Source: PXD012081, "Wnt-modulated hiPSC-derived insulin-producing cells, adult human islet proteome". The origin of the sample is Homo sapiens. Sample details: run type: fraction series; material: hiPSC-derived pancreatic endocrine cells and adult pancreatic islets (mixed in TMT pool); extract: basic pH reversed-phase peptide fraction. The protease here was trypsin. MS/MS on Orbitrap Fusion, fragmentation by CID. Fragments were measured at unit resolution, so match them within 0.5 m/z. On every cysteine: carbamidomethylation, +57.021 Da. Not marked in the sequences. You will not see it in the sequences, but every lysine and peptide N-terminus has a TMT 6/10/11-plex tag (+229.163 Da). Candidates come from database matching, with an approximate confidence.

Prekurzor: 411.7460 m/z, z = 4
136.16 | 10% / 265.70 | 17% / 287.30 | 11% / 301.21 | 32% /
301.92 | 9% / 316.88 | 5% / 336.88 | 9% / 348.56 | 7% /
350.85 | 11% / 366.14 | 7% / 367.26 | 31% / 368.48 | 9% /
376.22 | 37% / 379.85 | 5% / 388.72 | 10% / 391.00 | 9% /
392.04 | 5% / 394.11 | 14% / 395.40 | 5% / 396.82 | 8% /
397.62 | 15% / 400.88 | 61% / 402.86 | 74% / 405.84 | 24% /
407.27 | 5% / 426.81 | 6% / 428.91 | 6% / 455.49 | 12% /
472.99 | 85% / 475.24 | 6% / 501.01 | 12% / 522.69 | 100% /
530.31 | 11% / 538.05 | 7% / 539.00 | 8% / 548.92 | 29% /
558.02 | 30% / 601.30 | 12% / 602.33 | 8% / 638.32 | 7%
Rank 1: HYAVDSIRPK 0.98
Elemental formula: C69[13C]8H124N18[15N]2O19
Share of listed intensity explained: 53%
Bond coverage: 5 of 9
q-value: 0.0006
Species: Homo sapiens
Measured neutral mass: 1642.955 Da
Annotation: 136.16 = immonium Y | 265.70 = b2++ | 301.21 = b3++ | 350.85 = b4++ | 367.26 = b1 | 376.22 = y1 | 472.99 = y6++ | 522.69 = y7++ | 530.31 = b2 | 548.92 = y8-H2O++ | 558.02 = y8++ | 601.30 = b3